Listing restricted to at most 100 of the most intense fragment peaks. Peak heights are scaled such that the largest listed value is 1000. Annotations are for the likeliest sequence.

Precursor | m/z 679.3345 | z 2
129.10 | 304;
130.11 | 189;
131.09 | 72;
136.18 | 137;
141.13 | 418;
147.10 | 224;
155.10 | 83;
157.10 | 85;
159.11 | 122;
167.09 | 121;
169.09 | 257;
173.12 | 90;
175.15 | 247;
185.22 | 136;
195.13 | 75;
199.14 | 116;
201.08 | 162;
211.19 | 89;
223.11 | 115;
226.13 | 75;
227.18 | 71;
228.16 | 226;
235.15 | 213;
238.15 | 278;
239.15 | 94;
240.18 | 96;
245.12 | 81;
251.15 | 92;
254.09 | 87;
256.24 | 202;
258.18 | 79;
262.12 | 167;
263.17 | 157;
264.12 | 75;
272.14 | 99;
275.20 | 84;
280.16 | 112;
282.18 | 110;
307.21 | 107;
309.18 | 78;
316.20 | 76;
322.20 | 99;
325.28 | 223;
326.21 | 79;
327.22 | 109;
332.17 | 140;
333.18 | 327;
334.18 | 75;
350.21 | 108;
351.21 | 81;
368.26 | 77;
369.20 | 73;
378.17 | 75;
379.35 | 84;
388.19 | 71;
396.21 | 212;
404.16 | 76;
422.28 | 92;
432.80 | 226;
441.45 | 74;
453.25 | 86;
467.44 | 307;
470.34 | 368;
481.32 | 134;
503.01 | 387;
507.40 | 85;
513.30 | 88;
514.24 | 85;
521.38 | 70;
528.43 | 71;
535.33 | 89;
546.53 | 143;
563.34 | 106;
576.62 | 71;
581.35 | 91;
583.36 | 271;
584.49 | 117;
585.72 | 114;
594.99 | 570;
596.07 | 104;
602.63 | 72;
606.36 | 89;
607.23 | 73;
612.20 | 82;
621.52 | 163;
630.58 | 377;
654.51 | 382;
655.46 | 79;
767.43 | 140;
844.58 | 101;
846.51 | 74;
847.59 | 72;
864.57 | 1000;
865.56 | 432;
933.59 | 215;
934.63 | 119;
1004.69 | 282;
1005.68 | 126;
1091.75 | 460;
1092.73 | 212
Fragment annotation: 864.57 -> y(8) | 594.99 -> y(12)-H3PO4++ | 1091.75 -> y(11)-H3PO4 | 865.56 -> y(8) 13C | 141.13 -> a(2) | 503.01 -> y(10)-H3PO4++ | 654.51 -> y(6) | 630.58 -> precursor-H3PO4++ | 470.34 -> y(4) | 333.18 -> y(3) | 467.44 -> y(9)-H3PO4++ | 1004.69 -> y(10)-H3PO4 | 238.15 -> b(3)-H2O | 583.36 -> y(5) | 169.09 -> b(2) | 175.15 -> y(1) | 228.16 -> a(3) | 432.80 -> y(8)++ | 933.59 -> y(9)-H3PO4 | 396.21 -> b(5)-H3PO4 | 1092.73 -> y(11)-H3PO4 13C | 256.24 -> b(3) | 262.12 -> y(2) | 767.43 -> y(7) | 1005.68 -> y(10)-H3PO4 13C | 934.63 -> y(9)-H3PO4 13C | 584.49 -> y(5) 13C | 327.22 -> b(4) | 606.36 -> b(7)-H3PO4 | 453.25 -> y(4)-NH3 | 157.10 -> y(1)-H2O | 245.12 -> y(2)-NH3 | 655.46 -> y(6) 13C | 309.18 -> b(4)-H2O | 316.20 -> y(3)-NH3 | 846.51 -> y(8)-H2O
Leading candidate: APSAS[+79.9663]PLAIHASR (firm)
PTMs: phosphorylation on S5 | Mass error: -0.5 ppm | Backbone bonds with an ion: 11 of 12 | Protein match: MICAL-like protein 1 (Micall1, Q8BGT6) | Location: 492-504 | Protein's organism: Mus musculus | Measured neutral mass: 1356.654 Da | Residues whose order the peaks leave open: A1-P2

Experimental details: Species of origin: Mus musculus. For these measurements the instrument was Orbitrap Fusion Lumos. Fragment tolerance: 0.5 m/z.